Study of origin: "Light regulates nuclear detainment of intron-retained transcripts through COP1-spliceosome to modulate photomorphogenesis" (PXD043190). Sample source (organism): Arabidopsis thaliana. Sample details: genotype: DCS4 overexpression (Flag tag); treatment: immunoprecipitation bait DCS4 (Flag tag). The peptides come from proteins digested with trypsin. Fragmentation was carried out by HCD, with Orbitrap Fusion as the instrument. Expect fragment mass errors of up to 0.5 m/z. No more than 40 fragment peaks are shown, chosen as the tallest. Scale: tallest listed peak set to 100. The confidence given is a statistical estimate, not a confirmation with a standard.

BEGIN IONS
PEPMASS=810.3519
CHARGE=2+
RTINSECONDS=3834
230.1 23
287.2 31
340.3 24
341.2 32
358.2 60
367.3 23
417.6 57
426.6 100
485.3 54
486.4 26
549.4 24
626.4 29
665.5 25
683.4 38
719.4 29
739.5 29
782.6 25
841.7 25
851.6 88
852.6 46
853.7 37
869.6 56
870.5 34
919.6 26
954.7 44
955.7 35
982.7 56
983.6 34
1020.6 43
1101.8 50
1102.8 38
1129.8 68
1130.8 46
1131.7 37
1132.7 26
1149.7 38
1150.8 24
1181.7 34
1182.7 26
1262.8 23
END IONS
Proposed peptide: NDQLETAEGLFDHM, confident
Calculated monoisotopic mass: 1618.6933 Da; Precursor error: -2.5 ppm; Matched intensity: 27%; Backbone bonds with an ion: 8 of 13; Precursor neutral mass: 1618.689 Da; Cleavage: one end was not made by the enzyme; Stretches of unproven order: N1-D2, A7-E8, G9-L10, F11-D12, H13-M14
Peak identities:
  358.2 b(3)
  1020.6 y(9)
  683.4 b(6)-H2O
  1149.7 y(10)
  341.2 b(3)-NH3
  287.2 y(2)
  719.4 y(6)
  919.6 y(8)
  549.4 y(4)
  340.3 b(3)-H2O
  1150.8 y(10) M+1
  230.1 b(2)
  1262.8 y(11)